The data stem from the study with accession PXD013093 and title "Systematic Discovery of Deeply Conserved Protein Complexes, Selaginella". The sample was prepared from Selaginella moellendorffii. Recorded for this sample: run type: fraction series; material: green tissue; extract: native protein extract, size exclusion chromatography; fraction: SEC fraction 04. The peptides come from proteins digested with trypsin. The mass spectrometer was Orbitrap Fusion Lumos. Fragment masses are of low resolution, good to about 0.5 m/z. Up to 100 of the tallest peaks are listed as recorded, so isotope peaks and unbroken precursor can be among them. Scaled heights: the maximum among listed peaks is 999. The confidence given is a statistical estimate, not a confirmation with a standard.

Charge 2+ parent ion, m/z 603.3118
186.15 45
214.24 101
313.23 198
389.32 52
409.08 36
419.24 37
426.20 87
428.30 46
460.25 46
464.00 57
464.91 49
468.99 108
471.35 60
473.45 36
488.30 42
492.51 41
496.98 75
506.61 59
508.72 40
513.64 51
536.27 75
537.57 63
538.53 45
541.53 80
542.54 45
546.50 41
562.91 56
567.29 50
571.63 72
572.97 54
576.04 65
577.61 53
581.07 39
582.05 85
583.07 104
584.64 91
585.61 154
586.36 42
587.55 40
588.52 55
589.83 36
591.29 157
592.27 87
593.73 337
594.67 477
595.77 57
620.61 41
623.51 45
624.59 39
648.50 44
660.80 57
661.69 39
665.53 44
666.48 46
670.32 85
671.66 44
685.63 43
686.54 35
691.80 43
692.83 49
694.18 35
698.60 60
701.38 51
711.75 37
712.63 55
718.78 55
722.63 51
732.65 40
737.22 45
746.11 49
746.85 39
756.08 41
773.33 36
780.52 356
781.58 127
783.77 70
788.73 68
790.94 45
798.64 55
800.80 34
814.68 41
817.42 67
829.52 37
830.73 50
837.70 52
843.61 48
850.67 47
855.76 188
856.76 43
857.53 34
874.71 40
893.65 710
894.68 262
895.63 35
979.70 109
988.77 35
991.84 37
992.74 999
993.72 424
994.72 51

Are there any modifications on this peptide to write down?
No modifications to list.

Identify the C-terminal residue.
K (lysine).

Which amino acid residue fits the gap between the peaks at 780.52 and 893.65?
That is a gap of 113.13, so it matches leucine or isoleucine (L/I) (residue mass 113.08).

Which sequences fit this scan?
{"NVVLDEFGNAK": "99%"}

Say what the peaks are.
  186.15 a2
  214.24 b2
  313.23 b3
  389.32 y4
  426.20 b4
  541.53 b5
  594.67 precursor-H2O++
  670.32 b6
  780.52 y7
  781.58 y7 iso1
  817.42 b7
  893.65 y8
  894.68 y8 iso1
  992.74 y9
  993.72 y9 iso1